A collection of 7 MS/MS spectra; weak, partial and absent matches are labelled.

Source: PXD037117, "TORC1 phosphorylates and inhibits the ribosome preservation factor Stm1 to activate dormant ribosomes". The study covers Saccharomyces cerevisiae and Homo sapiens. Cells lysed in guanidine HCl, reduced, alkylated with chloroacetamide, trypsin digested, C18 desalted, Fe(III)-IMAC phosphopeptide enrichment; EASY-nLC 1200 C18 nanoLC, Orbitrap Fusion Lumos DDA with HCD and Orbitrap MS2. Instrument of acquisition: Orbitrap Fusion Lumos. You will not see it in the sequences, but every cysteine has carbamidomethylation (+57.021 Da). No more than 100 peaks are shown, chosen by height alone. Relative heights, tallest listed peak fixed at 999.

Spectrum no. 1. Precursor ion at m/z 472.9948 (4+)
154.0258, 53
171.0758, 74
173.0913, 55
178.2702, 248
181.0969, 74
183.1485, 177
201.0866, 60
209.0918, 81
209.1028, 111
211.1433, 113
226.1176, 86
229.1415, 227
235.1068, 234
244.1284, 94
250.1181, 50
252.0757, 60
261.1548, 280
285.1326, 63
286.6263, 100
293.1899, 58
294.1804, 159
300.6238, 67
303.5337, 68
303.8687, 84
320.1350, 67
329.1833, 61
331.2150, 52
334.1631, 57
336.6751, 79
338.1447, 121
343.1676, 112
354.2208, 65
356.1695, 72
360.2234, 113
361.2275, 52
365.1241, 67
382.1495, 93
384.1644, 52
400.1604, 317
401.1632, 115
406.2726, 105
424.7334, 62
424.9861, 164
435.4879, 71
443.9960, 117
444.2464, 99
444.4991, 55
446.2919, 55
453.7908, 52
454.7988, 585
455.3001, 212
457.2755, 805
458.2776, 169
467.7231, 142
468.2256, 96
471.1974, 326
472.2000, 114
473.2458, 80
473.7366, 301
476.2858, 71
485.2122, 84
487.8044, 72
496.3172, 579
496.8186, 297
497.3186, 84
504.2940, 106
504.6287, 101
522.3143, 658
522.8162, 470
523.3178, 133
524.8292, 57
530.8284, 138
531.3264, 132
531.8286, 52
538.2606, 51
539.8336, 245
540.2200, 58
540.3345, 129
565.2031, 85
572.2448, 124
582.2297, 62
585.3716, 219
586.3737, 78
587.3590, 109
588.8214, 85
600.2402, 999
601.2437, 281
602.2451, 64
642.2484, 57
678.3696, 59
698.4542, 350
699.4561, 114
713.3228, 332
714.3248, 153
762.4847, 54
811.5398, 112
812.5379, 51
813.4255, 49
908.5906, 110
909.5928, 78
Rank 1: DFHAELST(ph)PLLKPVNK
Est. probability: 95%
Not ruled out: none
Backbone bonds with an ion: 11 of 15
Interpreted peaks: 173.0913 int AE-CO | 183.1485 int PL-CO | 201.0866 int AE | 209.1028 int HA | 211.1433 int PL | 229.1415 y4++ | 235.1068 a2+ | 244.1284 y2-NH3+ | 261.1548 y2+ | 285.1326 int FH | 293.1899 y5++ | 300.6238 b5++ | 303.5337 y8+++ | 320.1350 int HAE-H2O | 338.1447 int HAE | 356.1695 int FHA | 360.2234 y3+ | 361.2275 y3+ isotope | 382.1495 b3-H2O+ | 400.1604 b3+ | 401.1632 b3+ isotope | 406.2726 y7++ | 454.7988 y8++ | 455.3001 y8++ isotope | 457.2755 y4+ | 458.2776 y4+ isotope | 471.1974 b4+ | 472.2000 b4+ isotope | 485.2122 int FHAE | 496.3172 y9-H3PO4++ | 496.8186 y9-H3PO4++ isotope | 497.3186 y9-H3PO4++ 2nd isotope | 539.8336 y10-H3PO4++ | 540.3345 y10-H3PO4++ isotope | 572.2448 a5+ | 582.2297 b5-H2O+ | 585.3716 y5+ | 586.3737 y5+ isotope | 588.8214 y10++ | 600.2402 b5+ | 601.2437 b5+ isotope | 602.2451 b5+ 2nd isotope | 698.4542 y6+ | 699.4561 y6+ isotope | 713.3228 b6+ | 714.3248 b6+ isotope | 811.5398 y7+ | 812.5379 y7+ isotope | 908.5906 y8+ | 909.5928 y8+ isotope

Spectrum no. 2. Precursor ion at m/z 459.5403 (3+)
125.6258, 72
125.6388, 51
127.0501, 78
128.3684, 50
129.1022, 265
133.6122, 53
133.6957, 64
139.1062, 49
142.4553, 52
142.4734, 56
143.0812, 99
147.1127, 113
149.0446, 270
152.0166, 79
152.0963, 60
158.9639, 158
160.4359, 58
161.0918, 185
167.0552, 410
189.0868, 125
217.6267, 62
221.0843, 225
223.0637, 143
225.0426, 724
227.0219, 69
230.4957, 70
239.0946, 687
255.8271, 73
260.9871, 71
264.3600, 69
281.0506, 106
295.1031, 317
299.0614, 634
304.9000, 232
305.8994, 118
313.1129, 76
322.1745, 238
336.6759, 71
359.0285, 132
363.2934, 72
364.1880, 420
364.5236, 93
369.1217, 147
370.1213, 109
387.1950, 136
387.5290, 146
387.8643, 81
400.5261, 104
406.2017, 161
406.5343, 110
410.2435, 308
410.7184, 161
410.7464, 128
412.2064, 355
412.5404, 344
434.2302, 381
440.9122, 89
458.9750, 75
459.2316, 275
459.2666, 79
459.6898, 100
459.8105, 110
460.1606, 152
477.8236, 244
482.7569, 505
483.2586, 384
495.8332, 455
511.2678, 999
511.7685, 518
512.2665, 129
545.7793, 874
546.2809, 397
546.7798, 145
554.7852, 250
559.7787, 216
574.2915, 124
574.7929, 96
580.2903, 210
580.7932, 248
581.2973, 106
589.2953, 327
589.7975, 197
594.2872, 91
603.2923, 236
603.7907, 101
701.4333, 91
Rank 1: unassigned

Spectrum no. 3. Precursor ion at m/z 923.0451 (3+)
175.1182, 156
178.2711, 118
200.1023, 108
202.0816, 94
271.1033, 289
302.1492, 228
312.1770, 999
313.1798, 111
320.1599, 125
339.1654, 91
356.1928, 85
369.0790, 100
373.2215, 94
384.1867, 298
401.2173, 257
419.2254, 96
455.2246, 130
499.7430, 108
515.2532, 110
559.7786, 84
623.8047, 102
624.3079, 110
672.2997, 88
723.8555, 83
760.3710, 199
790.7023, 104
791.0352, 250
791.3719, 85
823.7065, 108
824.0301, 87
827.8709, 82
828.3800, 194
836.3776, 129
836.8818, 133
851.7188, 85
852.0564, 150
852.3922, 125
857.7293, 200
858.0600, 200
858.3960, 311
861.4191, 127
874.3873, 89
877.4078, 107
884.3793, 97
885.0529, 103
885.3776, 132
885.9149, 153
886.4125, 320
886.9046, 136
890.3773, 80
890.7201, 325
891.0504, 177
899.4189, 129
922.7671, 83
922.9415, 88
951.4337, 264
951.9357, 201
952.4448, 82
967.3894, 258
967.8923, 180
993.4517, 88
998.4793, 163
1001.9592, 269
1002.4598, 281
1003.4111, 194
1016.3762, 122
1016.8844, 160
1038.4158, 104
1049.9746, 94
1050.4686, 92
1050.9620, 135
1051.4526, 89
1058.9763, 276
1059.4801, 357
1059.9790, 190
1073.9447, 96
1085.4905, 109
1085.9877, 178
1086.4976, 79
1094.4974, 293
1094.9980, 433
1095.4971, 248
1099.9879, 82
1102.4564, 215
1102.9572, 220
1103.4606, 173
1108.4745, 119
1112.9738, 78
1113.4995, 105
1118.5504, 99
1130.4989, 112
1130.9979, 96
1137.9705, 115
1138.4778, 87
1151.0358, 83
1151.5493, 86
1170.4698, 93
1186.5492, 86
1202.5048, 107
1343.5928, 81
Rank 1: SNS(ph)LANTMVS(ph)MKTEDHTGLYDHR
Est. probability: 85%
Not ruled out: S(ph)NSLANTMVS(ph)MKTEDHTGLYDHR (15%)
Backbone bonds with an ion: 9 of 22
Interpreted peaks under the best match: 175.1182 y1+ | 202.0816 b2+ | 271.1033 b3-H3PO4+ | 312.1770 y2+ | 313.1798 y2+ isotope | 369.0790 b3+ | 384.1867 b4-H3PO4+ | 455.2246 b5-H3PO4+ | 499.7430 y8++ | 672.2997 y11++ | 760.3710 y6+ | 836.3776 y14-H3PO4++ | 836.8818 y14-H3PO4++ isotope | 861.4191 y7+ | 885.9149 y15-H3PO4++ | 886.4125 y15-H3PO4++ isotope | 886.9046 y15-H3PO4++ 2nd isotope | 890.3773 p-H3PO4+++ | 951.4337 y16-H3PO4++ | 951.9357 y16-H3PO4++ isotope | 952.4448 y16-H3PO4++ 2nd isotope | 998.4793 y8+ | 1001.9592 y17-H3PO4++ | 1002.4598 y17-H3PO4++ isotope | 1058.9763 y18-H3PO4++ | 1059.4801 y18-H3PO4++ isotope | 1059.9790 y18-H3PO4++ 2nd isotope | 1094.4974 y19-H3PO4++ | 1094.9980 y19-H3PO4++ isotope | 1095.4971 y19-H3PO4++ 2nd isotope | 1113.4995 y9+ | 1151.0358 y20-H3PO4++ | 1151.5493 y20-H3PO4++ isotope | 1343.5928 y11+

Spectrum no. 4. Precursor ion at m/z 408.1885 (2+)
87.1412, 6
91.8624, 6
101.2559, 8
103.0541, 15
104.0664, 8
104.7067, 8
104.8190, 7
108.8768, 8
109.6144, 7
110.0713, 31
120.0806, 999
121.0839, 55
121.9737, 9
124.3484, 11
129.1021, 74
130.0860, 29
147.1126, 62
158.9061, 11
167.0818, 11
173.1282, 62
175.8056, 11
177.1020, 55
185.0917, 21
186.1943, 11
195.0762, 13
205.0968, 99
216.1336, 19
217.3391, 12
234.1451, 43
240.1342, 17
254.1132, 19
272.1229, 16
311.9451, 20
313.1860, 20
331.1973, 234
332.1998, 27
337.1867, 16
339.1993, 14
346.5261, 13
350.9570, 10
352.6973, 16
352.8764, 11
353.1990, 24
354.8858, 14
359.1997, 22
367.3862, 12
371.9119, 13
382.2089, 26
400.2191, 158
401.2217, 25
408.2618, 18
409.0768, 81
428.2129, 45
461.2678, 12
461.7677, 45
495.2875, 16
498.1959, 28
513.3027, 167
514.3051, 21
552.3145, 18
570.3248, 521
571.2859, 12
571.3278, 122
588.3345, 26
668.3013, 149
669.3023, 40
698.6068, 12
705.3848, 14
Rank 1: FGLS(ph)PSK
Est. probability: 99%
Not ruled out: none
Backbone bonds with an ion: 6 of 6
Interpreted peaks: 120.0806 Imm-F | 121.0839 Imm-F isotope | 129.1021 y1-H2O+ | 130.0860 y1-NH3+ | 147.1126 y1+ | 167.0818 int PS-H2O | 177.1020 a2+ | 185.0917 int PS | 205.0968 b2+ | 216.1336 y2-H2O+ | 234.1451 y2+ | 313.1860 y3-H2O+ | 331.1973 y3+ | 332.1998 y3+ isotope | 359.1997 p-H3PO4++ | 400.2191 y4-H3PO4+ | 401.2217 y4-H3PO4+ isotope | 498.1959 y4+ | 513.3027 y5-H3PO4+ | 514.3051 y5-H3PO4+ isotope | 570.3248 y6-H3PO4+ | 571.2859 b6-H3PO4+ | 571.3278 y6-H3PO4+ isotope | 668.3013 y6+ | 669.3023 y6+ isotope

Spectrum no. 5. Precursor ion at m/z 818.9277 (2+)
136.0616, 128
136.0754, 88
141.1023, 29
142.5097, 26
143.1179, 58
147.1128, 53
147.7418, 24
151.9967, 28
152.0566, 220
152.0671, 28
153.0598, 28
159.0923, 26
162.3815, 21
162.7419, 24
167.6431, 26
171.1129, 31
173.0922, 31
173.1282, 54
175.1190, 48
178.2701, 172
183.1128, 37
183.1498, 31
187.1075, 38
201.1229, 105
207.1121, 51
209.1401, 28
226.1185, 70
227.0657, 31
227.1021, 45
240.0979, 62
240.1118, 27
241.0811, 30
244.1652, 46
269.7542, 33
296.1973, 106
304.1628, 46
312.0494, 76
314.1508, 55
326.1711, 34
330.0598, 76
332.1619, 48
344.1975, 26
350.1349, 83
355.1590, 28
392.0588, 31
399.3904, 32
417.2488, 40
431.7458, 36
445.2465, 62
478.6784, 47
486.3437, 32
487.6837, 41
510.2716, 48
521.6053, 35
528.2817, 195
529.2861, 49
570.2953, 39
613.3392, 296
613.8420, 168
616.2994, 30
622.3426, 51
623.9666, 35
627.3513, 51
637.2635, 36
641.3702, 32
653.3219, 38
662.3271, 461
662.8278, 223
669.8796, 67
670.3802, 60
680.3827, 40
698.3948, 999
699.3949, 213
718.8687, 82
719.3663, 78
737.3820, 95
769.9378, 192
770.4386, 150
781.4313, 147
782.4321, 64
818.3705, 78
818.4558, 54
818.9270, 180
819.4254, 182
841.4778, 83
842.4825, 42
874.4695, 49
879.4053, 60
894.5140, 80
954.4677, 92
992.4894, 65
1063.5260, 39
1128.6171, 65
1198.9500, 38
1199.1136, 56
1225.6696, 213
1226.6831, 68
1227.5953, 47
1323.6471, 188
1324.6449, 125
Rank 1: ISLPSFIT(ph)PPRNSK
Est. probability: 98%
Not ruled out: none
Backbone bonds with an ion: 6 of 13
Interpreted peaks: 147.1128 y1+ | 173.1282 a2+ | 183.1128 b2-H2O+ | 201.1229 b2+ | 296.1973 b3-H2O+ | 314.1508 int PSF-H2O | 332.1619 int PSF | 445.2465 int LPSF | 613.3392 y11-H3PO4++ | 613.8420 y11-H3PO4++ isotope | 627.3513 b6-H2O+ | 653.3219 y11-H2O++ | 662.3271 y11++ | 662.8278 y11++ isotope | 669.8796 y12-H3PO4++ | 670.3802 y12-H3PO4++ isotope | 680.3827 y6-H2O+ | 698.3948 y6+ | 699.3949 y6+ isotope | 718.8687 y12++ | 719.3663 y12++ isotope | 769.9378 p-H3PO4++ | 770.4386 p-H3PO4++ isotope | 781.4313 y7-H3PO4+ | 782.4321 y7-H3PO4+ isotope | 818.9270 p++ | 819.4254 p++ isotope | 841.4778 b8-H3PO4+ | 842.4825 b8-H3PO4+ isotope | 879.4053 y7+ | 894.5140 y8-H3PO4+ | 992.4894 y8+ | 1128.6171 y10-H3PO4+ | 1225.6696 y11-H3PO4+ | 1226.6831 y11-H3PO4+ isotope | 1323.6471 y11+ | 1324.6449 y11+ isotope

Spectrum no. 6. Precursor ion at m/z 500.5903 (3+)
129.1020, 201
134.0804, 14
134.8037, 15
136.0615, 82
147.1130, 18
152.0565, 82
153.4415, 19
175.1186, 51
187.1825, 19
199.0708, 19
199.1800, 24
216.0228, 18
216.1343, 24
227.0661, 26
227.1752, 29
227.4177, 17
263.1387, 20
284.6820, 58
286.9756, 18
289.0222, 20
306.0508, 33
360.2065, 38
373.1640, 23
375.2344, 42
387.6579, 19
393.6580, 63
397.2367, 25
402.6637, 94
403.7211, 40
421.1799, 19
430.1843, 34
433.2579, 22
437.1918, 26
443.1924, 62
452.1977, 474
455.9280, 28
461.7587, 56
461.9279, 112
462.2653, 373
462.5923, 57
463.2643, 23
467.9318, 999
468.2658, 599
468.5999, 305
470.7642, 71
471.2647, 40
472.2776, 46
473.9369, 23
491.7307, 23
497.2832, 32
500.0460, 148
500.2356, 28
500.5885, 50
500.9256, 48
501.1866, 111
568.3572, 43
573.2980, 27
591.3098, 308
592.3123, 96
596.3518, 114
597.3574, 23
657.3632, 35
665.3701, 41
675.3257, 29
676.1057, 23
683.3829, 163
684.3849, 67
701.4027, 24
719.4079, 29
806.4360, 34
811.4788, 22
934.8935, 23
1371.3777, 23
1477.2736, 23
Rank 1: ASRLS(ph)VSKESSIR
Est. probability: 70%
Not ruled out: AS(ph)RLSVSKESSIR (30%)
Interpreted peaks under the best match: 175.1186 y1+ | 216.1343 int SK | 360.2065 y6++ | 375.2344 y3+ | 403.7211 y7++ | 437.1918 int RLS(ph) | 462.2653 y4+ | 463.2643 y4+ isotope | 467.9318 p-H3PO4+++ | 468.2658 p-H3PO4+++ isotope | 468.5999 p-H3PO4+++ 2nd isotope | 470.7642 b9-H3PO4++ | 471.2647 b9-H3PO4++ isotope | 497.2832 b5-H3PO4+ | 500.5885 p+++ | 500.9256 p+++ isotope | 573.2980 y5-H2O+ | 591.3098 y5+ | 592.3123 y5+ isotope | 596.3518 b6-H3PO4+ | 597.3574 b6-H3PO4+ isotope | 683.3829 b7-H3PO4+ | 684.3849 b7-H3PO4+ isotope | 719.4079 y6+ | 806.4360 y7+ | 811.4788 b8-H3PO4+

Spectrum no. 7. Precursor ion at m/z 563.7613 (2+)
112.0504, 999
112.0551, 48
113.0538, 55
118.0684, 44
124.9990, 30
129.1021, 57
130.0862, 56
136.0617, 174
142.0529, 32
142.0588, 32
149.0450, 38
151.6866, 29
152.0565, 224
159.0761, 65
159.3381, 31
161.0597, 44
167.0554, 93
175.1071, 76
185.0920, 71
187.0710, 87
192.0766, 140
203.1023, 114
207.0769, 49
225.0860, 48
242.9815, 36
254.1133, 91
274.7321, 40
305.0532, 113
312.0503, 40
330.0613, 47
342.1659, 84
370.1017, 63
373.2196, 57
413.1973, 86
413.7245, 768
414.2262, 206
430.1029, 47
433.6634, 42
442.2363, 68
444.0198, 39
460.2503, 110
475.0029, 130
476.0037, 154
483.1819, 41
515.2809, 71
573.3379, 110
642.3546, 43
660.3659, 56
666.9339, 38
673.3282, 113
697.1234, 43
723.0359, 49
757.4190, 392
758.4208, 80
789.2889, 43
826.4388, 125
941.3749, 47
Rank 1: TTS(ph)PSLSPTR
Est. probability: 99%
Not ruled out: none
Backbone bonds with an ion: 6 of 9
Interpreted peaks: 175.1071 a2+ | 185.0920 b2-H2O+ | 203.1023 b2+ | 370.1017 b3+ | 373.2196 y3+ | 413.7245 y8-H3PO4++ | 414.2262 y8-H3PO4++ isotope | 442.2363 y4-H2O+ | 460.2503 y4+ | 573.3379 y5+ | 642.3546 y6-H2O+ | 660.3659 y6+ | 757.4190 y7+ | 758.4208 y7+ isotope | 826.4388 y8-H3PO4+